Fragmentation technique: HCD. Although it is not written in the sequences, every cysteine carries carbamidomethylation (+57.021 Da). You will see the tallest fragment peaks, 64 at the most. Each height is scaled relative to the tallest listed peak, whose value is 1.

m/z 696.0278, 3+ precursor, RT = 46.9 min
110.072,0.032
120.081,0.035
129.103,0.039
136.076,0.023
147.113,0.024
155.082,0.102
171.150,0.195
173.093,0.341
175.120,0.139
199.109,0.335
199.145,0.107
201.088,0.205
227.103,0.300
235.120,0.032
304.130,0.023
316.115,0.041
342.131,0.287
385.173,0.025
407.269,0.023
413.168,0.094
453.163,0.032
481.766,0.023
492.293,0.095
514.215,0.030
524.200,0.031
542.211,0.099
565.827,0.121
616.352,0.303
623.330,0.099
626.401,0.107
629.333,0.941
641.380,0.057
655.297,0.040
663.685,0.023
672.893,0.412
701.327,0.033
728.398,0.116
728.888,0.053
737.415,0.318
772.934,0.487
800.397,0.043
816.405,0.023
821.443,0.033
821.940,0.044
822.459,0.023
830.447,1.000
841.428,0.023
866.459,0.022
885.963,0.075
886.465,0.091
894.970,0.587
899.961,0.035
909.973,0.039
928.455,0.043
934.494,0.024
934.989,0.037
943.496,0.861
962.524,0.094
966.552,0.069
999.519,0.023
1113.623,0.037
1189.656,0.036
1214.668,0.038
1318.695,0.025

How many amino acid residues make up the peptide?
19 residues in total.

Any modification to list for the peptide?
None to report.

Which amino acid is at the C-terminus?
Arginine, i.e. R.

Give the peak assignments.
mz,ion
175.120,y_1
626.401,y_5
492.293,y_9^2
565.827,y_10^2
616.352,y_11^2
672.893,y_12^2
737.415,y_13^2
772.934,y_14^2
830.447,y_15^2
894.970,y_16^2
943.496,y_17^2
629.333,y_17^3
201.088,b_2
542.211,b_5
966.552,y_9-NH3
1113.623,y_10-NH3
1214.668,y_11-NH3
821.443,y_15-H2O^2
821.940,y_15-NH3^2
885.963,y_16-H2O^2
934.494,y_17-H2O^2
934.989,y_17-NH3^2
524.200,b_5-H2O
173.093,a_2
514.215,a_5
199.109,int(EP-CO)
227.103,int(EP)
316.115,int(EDA)
342.131,int(PED)
413.168,int(PEDA)
655.297,int(PEDAEL)
120.081,Imm-F
886.465,y_16-H2O^2 isotope

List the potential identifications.
AEPEDAELTFGSGRPQLLR (prob. 99%)
Probably mixed in: VVASYLHEVQPHSPHFLK [z=3] - y_1 147.113, b_2 199.145, y_3 407.269, y_5 641.380, y_8 962.524, y_10 1189.656, y_11 1318.695